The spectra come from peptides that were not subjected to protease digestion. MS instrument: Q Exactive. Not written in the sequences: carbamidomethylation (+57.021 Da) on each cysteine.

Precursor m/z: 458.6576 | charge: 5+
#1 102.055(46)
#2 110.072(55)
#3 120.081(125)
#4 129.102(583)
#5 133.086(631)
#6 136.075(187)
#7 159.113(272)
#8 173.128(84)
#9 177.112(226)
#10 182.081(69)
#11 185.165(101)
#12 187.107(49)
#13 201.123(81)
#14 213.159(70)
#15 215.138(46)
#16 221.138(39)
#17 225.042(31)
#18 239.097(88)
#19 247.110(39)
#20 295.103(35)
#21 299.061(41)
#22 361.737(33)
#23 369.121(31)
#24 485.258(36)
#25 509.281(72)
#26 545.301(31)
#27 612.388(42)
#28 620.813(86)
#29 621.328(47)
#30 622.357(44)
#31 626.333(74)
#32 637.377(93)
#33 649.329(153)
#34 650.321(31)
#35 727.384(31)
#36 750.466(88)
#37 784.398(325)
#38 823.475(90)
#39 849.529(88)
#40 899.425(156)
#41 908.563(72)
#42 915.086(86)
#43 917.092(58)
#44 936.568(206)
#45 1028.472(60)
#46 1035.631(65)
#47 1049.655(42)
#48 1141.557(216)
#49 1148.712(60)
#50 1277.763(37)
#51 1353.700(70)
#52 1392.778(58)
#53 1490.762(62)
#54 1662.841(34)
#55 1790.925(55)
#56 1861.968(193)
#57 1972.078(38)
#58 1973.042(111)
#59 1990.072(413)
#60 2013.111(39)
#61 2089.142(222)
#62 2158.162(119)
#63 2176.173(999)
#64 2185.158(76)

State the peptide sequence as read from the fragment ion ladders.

In neutral form, the 5+ precursor at m/z 458.6576 has a mass of 2288.252 Da.

y series, C-terminal residue first, counted from water plus a proton (19.018):
y1 182.081: +163.063 = Y
y 626.333: +444.252 = a gap that this step does not resolve
y 727.384: +101.051 = T
y 784.398: +57.014 = G
y 899.425: +115.027 = D
y 1028.472: +129.047 = E
y 1141.557: +113.085 = L/I
y 1353.700: +212.143 = a gap that could be L/I + V
y 1490.762: +137.062 = H
y 1662.841: +172.079 = a gap that could be A + T
y 1790.925: +128.084 = K
y 1861.968: +71.043 = A
y 1990.072: +128.104 = K
y 2089.142: +99.070 = V
y 2176.173: +87.031 = S
What remains between the final y ion and the whole peptide (MH+)? 113.09 = L/I

The b ladder begins at 1.007 (a proton) and is read from the N-terminus:
b2 201.123: +200.116 = a gap that could be L/I + S, or T + V
b 936.568: +735.445 = a gap that this step does not resolve
b 1049.655: +113.087 = L/I
b 1148.712: +99.057 = V

Result: LSVKAK(172.079 Da)HLVLEDGT(444.252 Da)Y, incomplete where a mass is shown. I and L are not distinguished.

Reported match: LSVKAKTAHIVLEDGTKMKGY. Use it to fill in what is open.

TA accounts for the 172.079 gap (calc. 172.085).
KMKG accounts for the 444.252 gap (calc. 444.252).
The whole peptide comes to 2288.256 Da, against 2288.252 measured.

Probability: 99%
Identified fragments:
  102.055 Imm-E
  110.072 Imm-H
  136.075 Imm-Y
  159.113 int. SV-CO
  173.128 a2
  182.081 y1
  185.165 int. IV-CO
  187.107 int. SV
  201.123 b2
  213.159 int. IV
  620.813 y11^2
  621.328 y17^3
  626.333 y5
  727.384 y6
  784.398 y7
  823.475 b16-H2O^2
  899.425 y8
  908.563 a9
  936.568 b9
  1028.472 y9
  1049.655 b10
  1141.557 y10
  1148.712 b11
  1353.700 y12
  1490.762 y13
  1662.841 y15
  1790.925 y16
  1861.968 y17
  1972.078 y18-H2O
  1973.042 y18-NH3
  1990.072 y18
  2089.142 y19
  2158.162 y20-H2O
  2176.173 y20